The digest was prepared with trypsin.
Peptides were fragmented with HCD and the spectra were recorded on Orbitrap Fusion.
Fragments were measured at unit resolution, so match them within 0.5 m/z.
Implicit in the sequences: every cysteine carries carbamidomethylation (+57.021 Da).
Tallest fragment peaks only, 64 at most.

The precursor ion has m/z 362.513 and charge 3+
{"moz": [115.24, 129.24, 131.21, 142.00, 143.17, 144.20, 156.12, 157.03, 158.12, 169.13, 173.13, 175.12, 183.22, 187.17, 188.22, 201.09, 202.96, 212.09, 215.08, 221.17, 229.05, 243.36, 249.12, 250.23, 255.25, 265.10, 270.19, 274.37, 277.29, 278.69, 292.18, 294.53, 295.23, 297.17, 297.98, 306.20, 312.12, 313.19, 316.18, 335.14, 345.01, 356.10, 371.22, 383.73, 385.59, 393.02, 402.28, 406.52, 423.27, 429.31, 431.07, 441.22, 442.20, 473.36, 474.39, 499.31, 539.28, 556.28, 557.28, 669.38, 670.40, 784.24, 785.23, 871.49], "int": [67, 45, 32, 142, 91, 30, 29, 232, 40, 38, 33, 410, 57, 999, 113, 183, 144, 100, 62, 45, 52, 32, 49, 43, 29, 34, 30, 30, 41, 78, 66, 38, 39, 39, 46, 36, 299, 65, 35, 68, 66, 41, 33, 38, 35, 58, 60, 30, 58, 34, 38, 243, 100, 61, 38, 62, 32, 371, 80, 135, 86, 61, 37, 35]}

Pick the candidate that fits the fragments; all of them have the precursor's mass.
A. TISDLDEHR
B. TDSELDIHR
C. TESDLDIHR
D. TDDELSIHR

Select A (TISDLDEHR). Matches (b and y ions) = 13 for A, 4 for B, 4 for C and 4 for D.

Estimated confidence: 0.99
What each peak is: 175.12 is y1+ | 312.12 is y2+ | 441.22 is y3+ | 556.28 is y4+ | 278.69 is y4++ | 669.38 is y5+ | 335.14 is y5++ | 871.49 is y7+ | 215.08 is b2+ | 187.17 is a2+ | 157.03 is y1-H2O+ or y2++ | 442.20 is y3+ 13C | 557.28 is y4+ 13C